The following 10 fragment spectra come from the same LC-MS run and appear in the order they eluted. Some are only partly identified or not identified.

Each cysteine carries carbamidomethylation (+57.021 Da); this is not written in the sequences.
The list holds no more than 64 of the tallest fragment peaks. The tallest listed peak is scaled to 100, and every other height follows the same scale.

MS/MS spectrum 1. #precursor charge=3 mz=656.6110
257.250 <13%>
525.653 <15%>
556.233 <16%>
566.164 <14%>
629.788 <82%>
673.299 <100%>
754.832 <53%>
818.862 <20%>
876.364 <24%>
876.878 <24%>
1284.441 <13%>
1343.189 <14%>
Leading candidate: SEDQYSPGGQTN[Deamidated]CRPDR, moderate, 80%; SEDQYSPGGQ[Deamidated]TNCRPDR, very low, 10%
The peaks do not settle the modification site.
Peak identities (best match): 673.299: y12++ | 629.788: y11++ | 754.832: y13++ | 818.862: y14++ | 556.233: int PGGQTN[Deamidated]

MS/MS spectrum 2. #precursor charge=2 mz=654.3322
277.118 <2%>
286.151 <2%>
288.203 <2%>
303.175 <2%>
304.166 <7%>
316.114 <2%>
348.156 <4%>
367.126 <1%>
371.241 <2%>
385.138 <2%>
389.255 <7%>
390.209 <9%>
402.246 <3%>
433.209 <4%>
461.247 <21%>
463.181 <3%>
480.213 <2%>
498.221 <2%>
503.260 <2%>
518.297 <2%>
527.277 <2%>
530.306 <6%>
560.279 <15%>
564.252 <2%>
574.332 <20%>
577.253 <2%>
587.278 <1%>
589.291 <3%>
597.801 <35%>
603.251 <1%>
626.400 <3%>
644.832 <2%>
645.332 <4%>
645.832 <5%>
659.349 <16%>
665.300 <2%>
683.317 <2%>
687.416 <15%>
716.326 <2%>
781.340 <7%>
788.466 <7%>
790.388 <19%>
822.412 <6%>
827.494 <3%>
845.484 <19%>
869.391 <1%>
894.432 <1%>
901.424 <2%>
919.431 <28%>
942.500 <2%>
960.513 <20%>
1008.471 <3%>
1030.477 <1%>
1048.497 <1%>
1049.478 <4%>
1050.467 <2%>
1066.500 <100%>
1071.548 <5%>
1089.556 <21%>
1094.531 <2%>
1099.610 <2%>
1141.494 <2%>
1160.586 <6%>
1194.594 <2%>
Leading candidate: FAEDGTLLASQR, very high, 99%
Elemental formula: C56H90N16O20 | Precursor error: -1.4 ppm
Peak identities: 1089.556: y10 | 461.247: y4 | 574.332: y5 | 960.513: y9 | 845.484: y8 | 687.416: y6 | 390.209: y3 | 788.466: y7 | 1160.586: y11 | 1071.548: y10-H2O | 645.832: precursor-H2O++ 13C | 645.332: precursor-H2O++ | 348.156: b3 | 463.181: b4 | 942.500: y9-H2O | 303.175: y2 | 316.114: int AED | 716.326: b7-H2O | 286.151: y2-NH3

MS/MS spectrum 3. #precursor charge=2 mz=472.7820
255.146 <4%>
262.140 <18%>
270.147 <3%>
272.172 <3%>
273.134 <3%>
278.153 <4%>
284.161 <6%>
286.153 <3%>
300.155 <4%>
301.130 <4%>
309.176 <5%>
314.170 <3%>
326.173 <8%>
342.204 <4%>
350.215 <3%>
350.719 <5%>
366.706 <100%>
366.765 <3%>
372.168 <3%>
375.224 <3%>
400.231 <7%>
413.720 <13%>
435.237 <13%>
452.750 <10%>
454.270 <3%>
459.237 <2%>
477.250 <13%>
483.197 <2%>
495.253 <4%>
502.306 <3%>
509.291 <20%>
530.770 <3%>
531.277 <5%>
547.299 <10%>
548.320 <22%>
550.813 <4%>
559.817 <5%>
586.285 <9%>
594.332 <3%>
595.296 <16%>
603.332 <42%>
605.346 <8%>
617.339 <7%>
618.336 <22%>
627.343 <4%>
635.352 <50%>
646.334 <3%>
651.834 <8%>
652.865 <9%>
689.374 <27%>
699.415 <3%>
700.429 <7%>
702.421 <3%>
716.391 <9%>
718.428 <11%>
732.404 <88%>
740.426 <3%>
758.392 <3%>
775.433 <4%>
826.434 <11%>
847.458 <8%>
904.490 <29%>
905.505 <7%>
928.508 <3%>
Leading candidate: IVPSIYRP, very high, 99%
Elemental formula: C45H73N11O11 | Precursor error: +0.4 ppm
Peak identities: 366.706: y6++ | 732.404: y6 | 635.352: y5 | 548.320: y4 | 435.237: y3 | 617.339: y5-H2O | 284.161: int VPS | 309.176: y5-H2O++ | 255.146: y2-NH3 | 272.172: y2

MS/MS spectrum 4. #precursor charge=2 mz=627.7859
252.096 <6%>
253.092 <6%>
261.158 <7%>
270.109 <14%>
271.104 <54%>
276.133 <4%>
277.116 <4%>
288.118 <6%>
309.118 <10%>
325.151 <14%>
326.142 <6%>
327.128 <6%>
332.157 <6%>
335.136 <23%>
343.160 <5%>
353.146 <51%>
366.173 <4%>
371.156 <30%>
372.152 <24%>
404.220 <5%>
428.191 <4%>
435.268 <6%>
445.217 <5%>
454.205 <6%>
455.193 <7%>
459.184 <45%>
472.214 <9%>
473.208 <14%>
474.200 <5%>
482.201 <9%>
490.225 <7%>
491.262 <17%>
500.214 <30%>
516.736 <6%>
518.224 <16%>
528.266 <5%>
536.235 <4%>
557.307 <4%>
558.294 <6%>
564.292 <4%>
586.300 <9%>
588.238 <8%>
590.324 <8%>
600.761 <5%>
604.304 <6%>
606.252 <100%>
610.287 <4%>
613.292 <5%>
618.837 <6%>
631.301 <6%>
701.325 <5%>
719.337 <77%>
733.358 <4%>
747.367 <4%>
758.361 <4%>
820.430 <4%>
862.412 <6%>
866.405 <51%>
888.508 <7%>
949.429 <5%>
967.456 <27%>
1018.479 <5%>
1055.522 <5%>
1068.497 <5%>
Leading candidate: EGTTFIFSTHD, very high, 99%
Elemental formula: C56H79N13O20 | Precursor error: +0.6 ppm
Peak identities: 606.252: y5 | 719.337: y6 | 271.104: y2 | 866.405: y7 | 459.184: y4 | 371.156: b4-H2O | 967.456: y8 | 372.152: y3 | 518.224: b5-H2O | 270.109: b3-H2O | 588.238: y5-H2O | 261.158: int FI | 288.118: b3 | 253.092: y2-H2O | 701.325: y6-H2O | 1068.497: y9 | 536.235: b5

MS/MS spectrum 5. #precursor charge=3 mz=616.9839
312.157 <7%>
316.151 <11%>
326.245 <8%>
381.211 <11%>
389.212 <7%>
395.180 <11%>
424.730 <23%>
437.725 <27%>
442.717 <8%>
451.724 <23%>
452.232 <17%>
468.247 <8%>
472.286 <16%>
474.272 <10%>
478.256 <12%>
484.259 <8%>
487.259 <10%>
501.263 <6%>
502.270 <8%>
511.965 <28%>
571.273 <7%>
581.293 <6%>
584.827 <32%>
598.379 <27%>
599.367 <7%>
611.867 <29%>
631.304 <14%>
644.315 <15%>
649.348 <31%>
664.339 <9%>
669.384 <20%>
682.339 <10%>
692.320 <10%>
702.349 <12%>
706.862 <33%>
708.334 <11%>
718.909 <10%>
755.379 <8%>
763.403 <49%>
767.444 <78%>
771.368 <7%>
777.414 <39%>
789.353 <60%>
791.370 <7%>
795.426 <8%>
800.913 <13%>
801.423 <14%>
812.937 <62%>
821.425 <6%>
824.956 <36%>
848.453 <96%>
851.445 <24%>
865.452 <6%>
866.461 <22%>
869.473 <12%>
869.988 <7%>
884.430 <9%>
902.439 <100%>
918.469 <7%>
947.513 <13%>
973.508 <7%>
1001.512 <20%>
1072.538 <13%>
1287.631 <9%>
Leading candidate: FTGRPDDLVALT[Dehydrated]EAYAK, moderate, 75%; anything else, very low, 25%
Peak identities: 902.439: b8 | 848.453: y8 | 789.353: b7 | 763.403: y14-H2O++ | 777.414: y7 | 851.445: y16++ | 424.730: y8++ | 451.724: b8++ | 1001.512: b9 | 947.513: y9 | 1072.538: b10 | 800.913: y15++ | 395.180: b7++ | 381.211: y3 | 474.272: y9++ | 884.430: b8-H2O | 664.339: y6 | 442.717: b8-H2O++ | 973.508: a9 | 389.212: y7++ | 501.263: b9++ | 581.293: y5

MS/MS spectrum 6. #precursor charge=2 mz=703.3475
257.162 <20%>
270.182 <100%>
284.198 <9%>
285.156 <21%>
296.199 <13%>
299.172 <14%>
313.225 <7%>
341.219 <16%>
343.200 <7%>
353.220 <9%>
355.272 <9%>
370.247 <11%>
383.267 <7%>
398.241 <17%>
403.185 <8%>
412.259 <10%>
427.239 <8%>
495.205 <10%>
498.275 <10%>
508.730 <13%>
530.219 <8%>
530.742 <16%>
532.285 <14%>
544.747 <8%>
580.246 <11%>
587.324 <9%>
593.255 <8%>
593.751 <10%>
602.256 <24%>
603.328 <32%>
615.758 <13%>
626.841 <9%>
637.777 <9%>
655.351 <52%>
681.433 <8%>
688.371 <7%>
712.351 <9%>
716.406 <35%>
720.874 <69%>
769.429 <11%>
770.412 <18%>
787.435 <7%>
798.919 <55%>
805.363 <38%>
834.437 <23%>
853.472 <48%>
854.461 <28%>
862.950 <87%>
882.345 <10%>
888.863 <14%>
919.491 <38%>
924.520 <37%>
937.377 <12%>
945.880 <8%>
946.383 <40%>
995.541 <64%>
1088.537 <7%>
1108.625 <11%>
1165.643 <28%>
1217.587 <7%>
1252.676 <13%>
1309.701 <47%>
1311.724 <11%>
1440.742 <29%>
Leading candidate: MLTQLTVDADEVA, moderate, 75%; anything else, very low, 25%
Peak identities: 770.412: b7-NH3 | 769.429: b7-H2O | 587.324: b5 | 688.371: b6 | 1088.537: b10 | 1217.587: b11 | 787.435: b7

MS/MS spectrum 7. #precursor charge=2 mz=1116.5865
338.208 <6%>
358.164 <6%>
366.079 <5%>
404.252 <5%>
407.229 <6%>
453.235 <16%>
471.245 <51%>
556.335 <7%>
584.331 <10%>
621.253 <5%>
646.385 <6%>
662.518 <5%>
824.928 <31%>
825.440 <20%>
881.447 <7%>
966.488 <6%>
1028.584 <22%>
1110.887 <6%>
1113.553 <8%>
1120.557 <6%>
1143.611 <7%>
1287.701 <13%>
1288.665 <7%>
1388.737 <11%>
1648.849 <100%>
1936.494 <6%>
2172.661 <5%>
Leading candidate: ELLDIPYTGSDPATLSIALDK, high, 90%
Elemental formula: C100H162N22O35 | Precursor error: +0.5 ppm
Peak identities: 1648.849: y16 | 471.245: b4 | 824.928: y16++ | 1028.584: y10 | 453.235: b4-H2O | 1287.701: y13 | 1388.737: y14 | 584.331: b5 | 1143.611: y11 | 556.335: a5 | 646.385: y6 | 338.208: b3-H2O | 621.253: int PYTGSD

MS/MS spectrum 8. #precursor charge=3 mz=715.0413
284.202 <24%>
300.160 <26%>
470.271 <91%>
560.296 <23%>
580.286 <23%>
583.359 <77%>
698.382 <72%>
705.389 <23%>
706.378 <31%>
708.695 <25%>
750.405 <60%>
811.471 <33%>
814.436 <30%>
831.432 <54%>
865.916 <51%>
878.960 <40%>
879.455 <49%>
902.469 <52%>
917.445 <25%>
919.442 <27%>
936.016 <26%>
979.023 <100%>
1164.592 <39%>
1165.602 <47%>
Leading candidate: no peptide assigned

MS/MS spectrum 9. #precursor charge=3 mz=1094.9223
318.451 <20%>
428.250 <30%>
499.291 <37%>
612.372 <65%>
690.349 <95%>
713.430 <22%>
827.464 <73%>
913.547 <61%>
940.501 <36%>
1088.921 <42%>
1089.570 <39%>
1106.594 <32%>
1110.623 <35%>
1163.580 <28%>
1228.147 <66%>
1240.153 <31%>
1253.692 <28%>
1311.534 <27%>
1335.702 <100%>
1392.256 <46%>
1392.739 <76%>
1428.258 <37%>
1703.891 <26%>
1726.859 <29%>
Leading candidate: DKLAALGGTPFTLTGLDTSGLAAGLHLPVSEMK via the M+1 peak, low, 60%; anything else, low, 40%
Peak identities: 1335.702: y27++ | 690.349: y6 | 827.464: b9 | 1228.147: y24++ | 612.372: b6 | 1392.256: y28++ | 1088.921: precursor-NH3+++ | 499.291: b5 | 940.501: y8 | 1106.594: b24-NH3++ | 1240.153: b26++ | 428.250: b4

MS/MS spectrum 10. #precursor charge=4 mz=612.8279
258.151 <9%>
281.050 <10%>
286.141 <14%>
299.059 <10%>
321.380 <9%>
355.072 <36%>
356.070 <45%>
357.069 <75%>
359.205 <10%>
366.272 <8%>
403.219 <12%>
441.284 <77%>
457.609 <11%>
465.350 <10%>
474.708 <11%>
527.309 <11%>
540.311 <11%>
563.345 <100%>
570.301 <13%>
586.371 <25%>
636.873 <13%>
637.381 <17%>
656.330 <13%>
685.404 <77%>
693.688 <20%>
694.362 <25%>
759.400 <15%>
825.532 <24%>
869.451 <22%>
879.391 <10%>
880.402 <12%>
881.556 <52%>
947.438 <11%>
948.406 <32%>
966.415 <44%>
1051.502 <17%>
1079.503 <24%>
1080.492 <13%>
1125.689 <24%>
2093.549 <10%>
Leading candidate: DAASALAAADSLPFPFPVVVKPSR, carrying a sodium ion in place of a proton (+21.982 Da) at an undetermined site, low, 40%; anything else, low, 60%
Peak identities: 563.345: y10++ | 441.284: y8++ | 685.404: y12++ | 881.556: y8 | 966.415: b11 | 948.406: b11-H2O | 586.371: y5 | 1125.689: y10 | 1079.503: b12 | 637.381: y11++ 13C | 1051.502: a12 | 636.873: y11++ | 359.205: y3 | 879.391: b10

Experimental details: Derived from Myxococcus xanthus DK 1622. The sample: strain: DK1622 background; material: cells. The proteins were cleaved with trypsin. Mass spectrometer Orbitrap Exploris 480, fragmentation HCD.